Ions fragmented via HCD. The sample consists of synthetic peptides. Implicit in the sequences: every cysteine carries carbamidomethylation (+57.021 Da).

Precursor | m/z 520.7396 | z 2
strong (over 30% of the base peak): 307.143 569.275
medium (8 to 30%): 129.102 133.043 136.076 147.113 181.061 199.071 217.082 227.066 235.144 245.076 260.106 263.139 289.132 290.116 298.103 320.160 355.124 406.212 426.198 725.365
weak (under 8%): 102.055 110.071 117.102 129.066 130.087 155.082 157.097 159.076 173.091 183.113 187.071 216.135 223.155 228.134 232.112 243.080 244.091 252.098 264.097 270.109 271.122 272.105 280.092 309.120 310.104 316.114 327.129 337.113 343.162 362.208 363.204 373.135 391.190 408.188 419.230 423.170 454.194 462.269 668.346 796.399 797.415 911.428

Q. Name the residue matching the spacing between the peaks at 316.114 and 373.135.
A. Between the peaks lies a gap of 57.021, matching glycine (G), for which the residue mass is 57.021.

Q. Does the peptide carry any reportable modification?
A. No.

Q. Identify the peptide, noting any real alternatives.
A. EDAGVYVCK [near certain]

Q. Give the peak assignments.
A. 147.113 is y1+, 307.143 is y2+, 406.212 is y3+, 569.275 is y4+, 668.346 is y5+, 725.365 is y6+, 796.399 is y7+, 911.428 is y8+, 245.076 is b2+, 316.114 is b3+, 373.135 is b4+, 129.102 is y1-H2O+, 130.087 is y1-NH3+, 289.132 is y2-H2O+, 290.116 is y2-NH3+, 227.066 is b2-H2O+, 298.103 is b3-H2O+, 355.124 is b4-H2O+, 454.194 is b5-H2O+, 102.055 is a1+, 217.082 is a2+, 129.066 is int. AG, 157.097 is int. GV, 159.076 is int. DA-CO, 187.071 is int. DA, 228.134 is int. AGV, 232.112 is int. VC-CO, 235.144 is int. VY-CO, 244.091 is int. DAG, 260.106 is int. VC, 263.139 is int. VY, 320.160 is int. GVY, 343.162 is int. DAGV, 362.208 is int. VYV, 419.230 is int. GVYV, 423.170 is int. YVC, 133.043 is imm. C(cam), 136.076 is imm. Y